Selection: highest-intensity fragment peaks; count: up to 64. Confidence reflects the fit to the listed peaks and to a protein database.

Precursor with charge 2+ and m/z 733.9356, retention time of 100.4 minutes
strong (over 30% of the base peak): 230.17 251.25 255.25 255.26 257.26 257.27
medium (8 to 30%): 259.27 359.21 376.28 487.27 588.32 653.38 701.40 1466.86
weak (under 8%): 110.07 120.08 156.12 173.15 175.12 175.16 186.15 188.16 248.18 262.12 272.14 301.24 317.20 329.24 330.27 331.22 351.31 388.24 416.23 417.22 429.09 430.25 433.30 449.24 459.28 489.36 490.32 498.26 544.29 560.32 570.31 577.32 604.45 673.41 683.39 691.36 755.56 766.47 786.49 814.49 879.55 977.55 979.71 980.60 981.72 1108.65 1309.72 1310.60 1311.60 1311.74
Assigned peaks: 376.28 y1 +K[TMT6plex] | 433.30 y2 +G | 490.32 y3 +G | 653.38 y4 +Y | 766.47 y5 +I | 879.55 y6 +L | 980.60 y7 +T | 1108.65 y9 +GA | 359.21 b1 +[TMT6plex]-E | 416.23 b2 +G | 487.27 b3 +A | 588.32 b4 +T | 701.40 b5 +L | 814.49 b6 +I | 977.55 b7 +Y | 570.31 b4-H2O | 683.39 b5-H2O | 331.22 a1 | 388.24 a2 | 459.28 a3 | 560.32 a4 | 673.41 a5 | 786.49 a6 | 1466.86 p | 230.17 tag ion
Peptide: [TMT6plex]-EGATLIYGGK[TMT6plex] (almost certain)
PTMs: a TMT 6/10/11-plex tag on the N-terminus and a TMT 6/10/11-plex tag on K10; Molecular formula: C61[13C]8H113N13[15N]2O19; Monoisotopic mass: 1465.8546 Da; Intensity explained: 34%; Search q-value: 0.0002; Protein match: Cytosolic 10-formyltetrahydrofolate dehydrogenase-like (A0A3Q2CQS0); Residues the ladder does not order: none

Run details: The specimen is from Cyprinodon variegatus. Recorded for this sample: run type: fraction series; material: liver; sex: male; TMT mix: 5 ethinyl estradiol 100 ng/L pools and 5 solvent control (DMSO) pools; time: 7 days exposure. enzyme=trypsin. Instrument = LTQ Orbitrap Elite.